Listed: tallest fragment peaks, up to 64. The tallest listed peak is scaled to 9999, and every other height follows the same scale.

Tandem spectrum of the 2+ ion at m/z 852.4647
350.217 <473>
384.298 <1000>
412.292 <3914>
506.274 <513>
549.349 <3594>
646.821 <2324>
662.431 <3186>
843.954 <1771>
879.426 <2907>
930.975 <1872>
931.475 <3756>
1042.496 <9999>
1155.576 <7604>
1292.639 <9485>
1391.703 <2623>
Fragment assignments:
y4: 506.27
y8: 879.43
y9 +Y: 1042.50
y10 +L: 1155.58
y11 +H: 1292.64
y11++: 646.82
y12 +V: 1391.70
b4: 412.29
b5 +H: 549.35
b6 +L: 662.43
a4: 384.30
precursor-NH3++: 843.95
internal IVH: 350.22
ID: KAIVHLYNATSPSFR - fairly confident, 90%
Chemical formula: C78H122N22O21
Calculated mass: 1702.9155 Da
Error: -0.4 ppm
Share of listed intensity explained: 90%
Source protein: 2-isopropylmalate synthase (leuA, Q88P28)
Protein positions: 124-138

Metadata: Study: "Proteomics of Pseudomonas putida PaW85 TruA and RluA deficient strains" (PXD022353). The sample was taken from Pseudomonas putida KT2440. The digestion used trypsin. Instrument: LTQ Orbitrap XL.